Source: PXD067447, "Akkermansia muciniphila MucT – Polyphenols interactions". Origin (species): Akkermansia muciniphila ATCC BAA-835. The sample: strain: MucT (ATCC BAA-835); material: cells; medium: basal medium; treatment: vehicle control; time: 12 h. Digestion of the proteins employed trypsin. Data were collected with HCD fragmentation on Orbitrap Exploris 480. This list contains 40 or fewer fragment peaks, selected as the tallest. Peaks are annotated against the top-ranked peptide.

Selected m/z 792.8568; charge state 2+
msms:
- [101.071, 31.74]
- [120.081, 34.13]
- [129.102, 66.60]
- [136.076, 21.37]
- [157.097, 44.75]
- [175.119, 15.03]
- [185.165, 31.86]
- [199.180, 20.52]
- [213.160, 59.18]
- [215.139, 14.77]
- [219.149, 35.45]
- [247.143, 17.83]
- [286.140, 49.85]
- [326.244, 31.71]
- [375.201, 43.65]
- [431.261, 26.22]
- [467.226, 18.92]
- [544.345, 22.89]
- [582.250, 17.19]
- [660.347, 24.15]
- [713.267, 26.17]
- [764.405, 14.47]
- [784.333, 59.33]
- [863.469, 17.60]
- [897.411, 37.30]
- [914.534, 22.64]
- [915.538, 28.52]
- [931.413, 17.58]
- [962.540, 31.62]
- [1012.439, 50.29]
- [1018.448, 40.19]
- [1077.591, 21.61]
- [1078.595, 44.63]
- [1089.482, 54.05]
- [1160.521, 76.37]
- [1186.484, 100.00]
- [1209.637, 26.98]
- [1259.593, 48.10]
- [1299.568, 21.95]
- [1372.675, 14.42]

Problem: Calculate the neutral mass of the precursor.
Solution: 1583.699 Da, which is the difference m/z − 1.00728 multiplied by 2.

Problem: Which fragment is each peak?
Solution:
y1 +R	175.119
y3 +YE	467.226
y4 +D	582.250
y6 +AM	784.333
y7 +L	897.411
y8 +D	1012.439
y9 +C(+71.04)	1186.484
y10 +I	1299.568
b2 +GV	157.097
b3 +E	286.140
a2	129.102
imm Y	136.076

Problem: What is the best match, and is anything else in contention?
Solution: {"GVEIC(+71.04)DLAMDYER": "90%"}

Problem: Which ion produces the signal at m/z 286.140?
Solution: The signal at m/z 286.140 is annotated b3: the first 3 residues (GVE), charge 1+.

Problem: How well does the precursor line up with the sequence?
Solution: Calculated m/z: 792.8553; error: +1.9 ppm.